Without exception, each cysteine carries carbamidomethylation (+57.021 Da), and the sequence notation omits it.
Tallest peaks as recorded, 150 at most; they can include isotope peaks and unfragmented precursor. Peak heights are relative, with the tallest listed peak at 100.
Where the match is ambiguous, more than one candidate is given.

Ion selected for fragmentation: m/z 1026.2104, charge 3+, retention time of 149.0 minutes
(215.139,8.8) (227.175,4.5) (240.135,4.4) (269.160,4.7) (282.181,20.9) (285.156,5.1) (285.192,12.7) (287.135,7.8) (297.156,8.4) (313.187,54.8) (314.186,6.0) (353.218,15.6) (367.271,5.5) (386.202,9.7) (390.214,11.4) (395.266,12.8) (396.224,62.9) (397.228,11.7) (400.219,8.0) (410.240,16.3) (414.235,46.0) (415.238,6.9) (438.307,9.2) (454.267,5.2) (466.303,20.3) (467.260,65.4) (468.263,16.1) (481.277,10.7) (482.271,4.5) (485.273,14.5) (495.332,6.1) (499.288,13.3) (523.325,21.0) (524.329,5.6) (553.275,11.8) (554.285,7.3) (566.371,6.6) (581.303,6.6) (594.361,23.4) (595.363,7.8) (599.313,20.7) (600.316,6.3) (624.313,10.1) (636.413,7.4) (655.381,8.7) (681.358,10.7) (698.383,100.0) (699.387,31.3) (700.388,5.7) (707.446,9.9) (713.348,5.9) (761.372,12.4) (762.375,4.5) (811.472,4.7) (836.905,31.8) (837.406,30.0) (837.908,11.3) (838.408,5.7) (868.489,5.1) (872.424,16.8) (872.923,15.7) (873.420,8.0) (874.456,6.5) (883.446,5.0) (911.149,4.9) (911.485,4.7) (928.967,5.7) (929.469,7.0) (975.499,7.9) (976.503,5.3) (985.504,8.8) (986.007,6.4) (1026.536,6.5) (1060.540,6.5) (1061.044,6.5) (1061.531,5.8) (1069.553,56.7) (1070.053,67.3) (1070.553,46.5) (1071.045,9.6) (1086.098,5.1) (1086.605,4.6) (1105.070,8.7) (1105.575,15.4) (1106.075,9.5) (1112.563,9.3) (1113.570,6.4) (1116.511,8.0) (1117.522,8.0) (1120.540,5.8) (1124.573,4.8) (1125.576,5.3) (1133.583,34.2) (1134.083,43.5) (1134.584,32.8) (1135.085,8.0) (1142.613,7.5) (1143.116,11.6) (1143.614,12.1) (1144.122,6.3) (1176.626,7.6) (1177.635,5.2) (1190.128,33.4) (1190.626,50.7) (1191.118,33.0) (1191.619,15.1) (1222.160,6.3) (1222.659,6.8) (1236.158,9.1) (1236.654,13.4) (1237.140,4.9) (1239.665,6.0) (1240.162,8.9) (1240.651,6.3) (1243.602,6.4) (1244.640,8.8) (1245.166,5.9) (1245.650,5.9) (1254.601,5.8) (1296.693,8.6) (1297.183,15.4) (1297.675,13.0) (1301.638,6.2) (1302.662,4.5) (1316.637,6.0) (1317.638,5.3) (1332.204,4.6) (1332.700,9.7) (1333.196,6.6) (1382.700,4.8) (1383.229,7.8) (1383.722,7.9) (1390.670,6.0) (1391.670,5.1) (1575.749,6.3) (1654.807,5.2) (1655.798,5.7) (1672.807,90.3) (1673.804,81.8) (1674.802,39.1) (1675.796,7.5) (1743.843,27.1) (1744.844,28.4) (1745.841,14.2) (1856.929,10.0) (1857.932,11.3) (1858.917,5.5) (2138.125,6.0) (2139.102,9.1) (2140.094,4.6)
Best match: [Carbamyl]-GVLTANVLGAPALLAPGQFMHTLHAYGWK
Certainty: fairly high, 90%
Other candidates: none in contention
Modified residues: carbamylation on the N-terminus | Elemental formula: C143H218N38O36S | Theoretical neutral mass: 3075.6117 Da | Intensity explained: 78% | From protein: Lipoxygenase domain-containing protein (NEMVEDRAFT_v1g248632, A7T2W5) | Residues: 39-67
Marked peaks: 390.21: y3; 553.28: y4; 624.31: y5; 761.37: y6; 874.46: y7; 975.50: y8; 1112.56: y9; 1243.60: y10; 1390.67: y11; 1575.75: y13; 1672.81: y14; 836.91: y14++; 1743.84: y15; 872.42: y15++; 1856.93: y16; 928.97: y16++; 985.50: y17++; 1069.55: y19++; 1105.07: y20++; 1133.58: y21++; 1190.13: y22++; 1239.67: y23++; 1332.20: y25++; 313.19: b3; 414.24: b4; 485.27: b5; 599.31: b6; 698.38: b7; 811.47: b8; 868.49: b9; 1654.81: y14-H2O; 1060.54: y19-H2O++; 1124.57: y21-H2O++; 396.22: b4-H2O; 467.26: b5-H2O; 581.30: b6-H2O; 681.36: b7-NH3; 285.19: a3; 215.14: int LT; 227.18: int LL; 240.14: int APA; 282.18: int PAL; 285.16: int ANV; 287.14: int TAN; 297.16: int GAPA; 353.22: int APAL; 386.20: int TANV; 395.27: int PALL; 400.22: int LTAN; 466.30: int PALLA; 397.23: b4-H2O isotope; 415.24: b4 isotope; 468.26: b5-H2O isotope; 600.32: b6 isotope; 699.39: b7 isotope; 700.39: b7 2nd isotope; 762.38: y6 isotope; 837.41: y14++ isotope; 837.91: y14++ 2nd isotope; 838.41: y14++ 3rd isotope; 872.92: y15++ isotope; 873.42: y15++ 2nd isotope; 929.47: y16++ isotope; 976.50: y8 isotope; 986.01: y17++ isotope; 1061.04: y19-H2O++ isotope; 1070.05: y19++ isotope; 1070.55: y19++ 2nd isotope; 1105.58: y20++ isotope; 1106.08: y20++ 2nd isotope; 1113.57: y9 isotope; 1134.08: y21++ isotope; 1134.58: y21++ 2nd isotope; 1135.09: y21++ 3rd isotope; 1190.63: y22++ isotope; 1191.12: y22++ 2nd isotope; 1191.62: y22++ 3rd isotope; 1240.16: y23++ isotope; 1332.70: y25++ isotope; 1333.20: y25++ 2nd isotope; 1391.67: y11 isotope; 1655.80: y14-H2O isotope; 1673.80: y14 isotope; 1674.80: y14 2nd isotope; 1675.80: y14 3rd isotope; 1744.84: y15 isotope; 1745.84: y15 2nd isotope; 1857.93: y16 isotope

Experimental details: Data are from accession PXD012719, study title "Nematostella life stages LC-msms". The material is from Nematostella vectensis. Proteins were digested with trypsin. Fragment spectra were generated by HCD and measured on Q Exactive.